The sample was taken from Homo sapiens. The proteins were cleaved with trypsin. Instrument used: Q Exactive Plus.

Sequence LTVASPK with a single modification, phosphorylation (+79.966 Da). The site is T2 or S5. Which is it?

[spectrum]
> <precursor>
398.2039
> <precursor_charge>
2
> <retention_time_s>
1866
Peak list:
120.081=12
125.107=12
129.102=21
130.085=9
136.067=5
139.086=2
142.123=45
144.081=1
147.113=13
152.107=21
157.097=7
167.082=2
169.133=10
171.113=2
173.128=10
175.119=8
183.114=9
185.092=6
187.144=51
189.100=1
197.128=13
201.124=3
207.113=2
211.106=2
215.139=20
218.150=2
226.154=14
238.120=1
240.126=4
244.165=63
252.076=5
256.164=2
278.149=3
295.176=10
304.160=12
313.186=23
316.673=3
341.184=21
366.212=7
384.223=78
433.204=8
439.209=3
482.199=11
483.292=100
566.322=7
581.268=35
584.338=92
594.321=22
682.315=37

Site = S5; peptide = LTVAS[+79.9663]PK. A modification at S5 accounts for b2 at 215.139, y4 at 482.199 and y5 at 581.268, whereas one at T2 does not.

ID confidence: 99%
Fragment annotation:
* 129.10 = y1-H2O
* 130.09 = y1-NH3
* 147.11 = y1
* 171.11 = int VA
* 173.13 = int TV-CO
* 183.11 = int TV-H2O
* 187.14 = a2
* 197.13 = b2-H2O
* 201.12 = int TV
* 215.14 = b2
* 226.15 = y2-H2O
* 244.17 = y2
* 313.19 = y3-H3PO4
* 384.22 = y4-H3PO4
* 482.20 = y4
* 483.29 = y5-H3PO4
* 581.27 = y5
* 584.34 = y6-H3PO4
* 682.32 = y6